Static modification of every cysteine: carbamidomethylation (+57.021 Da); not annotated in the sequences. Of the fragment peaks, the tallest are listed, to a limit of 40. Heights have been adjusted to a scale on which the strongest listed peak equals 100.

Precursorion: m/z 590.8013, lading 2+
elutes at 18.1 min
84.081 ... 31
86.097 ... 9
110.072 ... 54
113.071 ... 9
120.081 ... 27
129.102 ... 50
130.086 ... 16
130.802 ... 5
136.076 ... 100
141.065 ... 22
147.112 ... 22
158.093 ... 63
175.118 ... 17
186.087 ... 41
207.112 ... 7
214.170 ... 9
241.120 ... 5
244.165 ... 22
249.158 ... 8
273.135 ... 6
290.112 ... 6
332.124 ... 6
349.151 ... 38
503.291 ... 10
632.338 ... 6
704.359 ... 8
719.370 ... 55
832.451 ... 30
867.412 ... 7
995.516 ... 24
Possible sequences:
* NAYLSEAERK (prob. 99%)
Modifications: none
Chemical formula: C50H81N15O18
Calculated mass: 1179.5884 Da
Precursor mass error: -0.3 ppm
Bond coverage: 6 of 9
Neutral mass: 1179.588 Da
Identified fragments:
84.081 ... 31 "K-17 immonium"
86.097 ... 9 "L/I immonium"
110.072 ... 54 "unknown"
113.071 ... 9 "unknown"
120.081 ... 27 "unknown"
129.102 ... 50 "y1-18"
130.086 ... 16 "y1-17"
130.802 ... 5 "unknown"
136.076 ... 100 "Y immonium"
141.065 ... 22 "unknown"
147.112 ... 22 "y1"
158.093 ... 63 "a2"
175.118 ... 17 "unknown"
186.087 ... 41 "b2"
207.112 ... 7 "unknown"
214.170 ... 9 "unknown"
241.120 ... 5 "unknown"
244.165 ... 22 "unknown"
249.158 ... 8 "unknown"
273.135 ... 6 "unknown"
290.112 ... 6 "unknown"
332.124 ... 6 "b3-17"
349.151 ... 38 "b3"
503.291 ... 10 "y4"
632.338 ... 6 "y5"
704.359 ... 8 "unknown"
719.370 ... 55 "y6"
832.451 ... 30 "y7"
867.412 ... 7 "unknown"
995.516 ... 24 "y8"

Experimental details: The sample was prepared from Hyphomicrobium sp. MC8b. Recorded for this sample: strain: MC8b; material: cells; medium: mineral minimal medium; time: exponential phase; genome: PRJEB40967. Digest: trypsin. Spectrometer: Q Exactive HF.